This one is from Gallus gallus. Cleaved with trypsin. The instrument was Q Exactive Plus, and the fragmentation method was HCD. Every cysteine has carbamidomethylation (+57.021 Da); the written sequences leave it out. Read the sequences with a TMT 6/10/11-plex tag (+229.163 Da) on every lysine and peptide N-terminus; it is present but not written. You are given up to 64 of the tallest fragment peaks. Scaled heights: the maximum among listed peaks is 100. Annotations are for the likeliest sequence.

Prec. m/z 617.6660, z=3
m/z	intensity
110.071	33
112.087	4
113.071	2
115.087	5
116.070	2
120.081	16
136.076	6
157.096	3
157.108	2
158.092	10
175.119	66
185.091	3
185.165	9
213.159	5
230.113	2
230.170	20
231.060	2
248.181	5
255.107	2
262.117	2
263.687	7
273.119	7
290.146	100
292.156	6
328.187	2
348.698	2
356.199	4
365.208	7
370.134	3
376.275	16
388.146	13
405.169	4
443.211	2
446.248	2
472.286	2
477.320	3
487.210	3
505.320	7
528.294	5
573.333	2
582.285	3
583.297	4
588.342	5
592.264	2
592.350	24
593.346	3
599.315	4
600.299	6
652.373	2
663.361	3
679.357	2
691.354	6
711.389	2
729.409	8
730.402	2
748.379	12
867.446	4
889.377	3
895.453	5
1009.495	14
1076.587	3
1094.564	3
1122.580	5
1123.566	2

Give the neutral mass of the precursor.
Computed: 1849.976 Da. Method: (m/z − 1.00728) × 3.

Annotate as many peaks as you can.
  376.275 y1
  505.320 y2
  592.350 y3
  729.409 y4
  365.208 y4^2
  528.294 b4
  691.354 b5
  748.379 b6
  895.453 b7
  1009.495 b8
  1122.580 b9
  711.389 y4-18
  356.199 y4-18^2
  663.361 a5
  110.071 immonium H
  120.081 immonium F
  136.076 immonium Y
  230.170 whole tag

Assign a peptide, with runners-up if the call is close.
{"GPSGYGFNLHSEK": 0.99}

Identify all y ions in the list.
y1, y2, y3 and y4.

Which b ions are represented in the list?
b4, b5, b6, b7, b8 and b9.